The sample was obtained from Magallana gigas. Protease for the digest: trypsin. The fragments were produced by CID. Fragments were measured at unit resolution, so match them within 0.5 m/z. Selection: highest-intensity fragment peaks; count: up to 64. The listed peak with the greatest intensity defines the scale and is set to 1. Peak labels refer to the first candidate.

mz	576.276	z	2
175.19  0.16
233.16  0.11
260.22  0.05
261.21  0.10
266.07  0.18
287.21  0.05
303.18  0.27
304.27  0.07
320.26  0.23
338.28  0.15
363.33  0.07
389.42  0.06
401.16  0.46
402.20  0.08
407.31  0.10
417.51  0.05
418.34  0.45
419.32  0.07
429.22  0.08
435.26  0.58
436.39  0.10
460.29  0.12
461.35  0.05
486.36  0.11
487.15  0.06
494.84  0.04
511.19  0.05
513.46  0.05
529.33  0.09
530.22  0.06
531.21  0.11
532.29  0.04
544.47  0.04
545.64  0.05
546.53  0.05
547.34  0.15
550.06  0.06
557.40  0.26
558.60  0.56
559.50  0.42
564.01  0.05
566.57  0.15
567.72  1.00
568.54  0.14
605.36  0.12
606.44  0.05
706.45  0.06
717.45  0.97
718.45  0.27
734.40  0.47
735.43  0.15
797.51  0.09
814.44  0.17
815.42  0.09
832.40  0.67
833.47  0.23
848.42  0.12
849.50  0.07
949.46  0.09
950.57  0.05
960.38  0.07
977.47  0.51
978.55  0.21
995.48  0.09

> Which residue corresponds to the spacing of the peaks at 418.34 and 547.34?
The interval measures 129.00 and matches glutamate (E), residue mass 129.04.

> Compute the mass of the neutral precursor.
Take the m/z, subtract 1.00728, multiply what remains by 2, and you get 1150.537 Da.

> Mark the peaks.
y1 = 175.19, y2 = 304.27, y3 = 418.34, y4 = 547.34, y6 = 717.45, y7 = 832.40, y8++ = 494.84, b2 = 320.26, b3 = 435.26, b5 = 605.36, b6 = 734.40, b7 = 848.42, b8 = 977.47, y2-NH3 = 287.21, y4-H2O = 529.33, y7-H2O = 814.44, b2-NH3 = 303.18, b8-NH3 = 960.38, a3 = 407.31, a6 = 706.45, a8 = 949.46, precursor-H2O++ = 567.72, y3 isotope = 419.32, b3 isotope = 436.39, b5 isotope = 606.44, y6 isotope = 718.45, b6 isotope = 735.43, y7 isotope = 833.47, b7 isotope = 849.50, b8 isotope = 978.55

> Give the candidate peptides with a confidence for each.
YRDGIENER 99%

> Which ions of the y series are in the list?
y1, y2, y3, y4, y6, y7 and y8.

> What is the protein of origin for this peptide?
Short-chain collagen C4 (A0A8W8IHG7), residues 69 to 77.